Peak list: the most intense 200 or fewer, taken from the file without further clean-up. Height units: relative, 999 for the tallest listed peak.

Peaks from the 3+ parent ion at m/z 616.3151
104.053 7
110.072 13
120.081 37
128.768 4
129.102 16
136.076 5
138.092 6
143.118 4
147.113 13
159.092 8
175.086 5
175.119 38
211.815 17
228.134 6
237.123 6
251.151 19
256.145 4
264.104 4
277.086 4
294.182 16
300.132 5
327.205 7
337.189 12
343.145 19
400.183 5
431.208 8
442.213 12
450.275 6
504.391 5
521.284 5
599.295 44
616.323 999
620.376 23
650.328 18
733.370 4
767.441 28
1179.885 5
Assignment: LHNGVEM(+15.99)PWFGLGVFK
Est. probability: 98%
Modifications: oxidation on M7; Elemental formula: C88H127N21O21S; Explained intensity: 17%; Bonds covered: 8 of 15; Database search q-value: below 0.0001; Protein's organism: Bacillus subtilis; Precursor neutral mass: 1845.923 Da; Residues the ladder does not order: L1-H2, N3-V5, M7-W9, G11-L12, G13-V14
Ions assigned: 104.053 immonium M, 110.072 immonium H, 120.081 immonium F, 129.102 y1-H2O, 147.113 y1, 159.092 immonium W, 228.134 GLG internal, 251.151 b2, 277.086 EM(+15.99) internal, 294.182 y2, 327.205 GLGV internal, 400.183 NGVE internal, 431.208 PWF internal, 450.275 y4, 521.284 b5, 620.376 y6, 650.328 b6, 733.370 y13-NH3^2, 767.441 y7

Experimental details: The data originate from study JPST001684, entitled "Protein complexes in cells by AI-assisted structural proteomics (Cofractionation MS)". Organism(s): Bacillus subtilis subsp. subtilis str. 168. Sample details: strain: 168. Digestion enzyme: trypsin. The measurements were made on Q Exactive.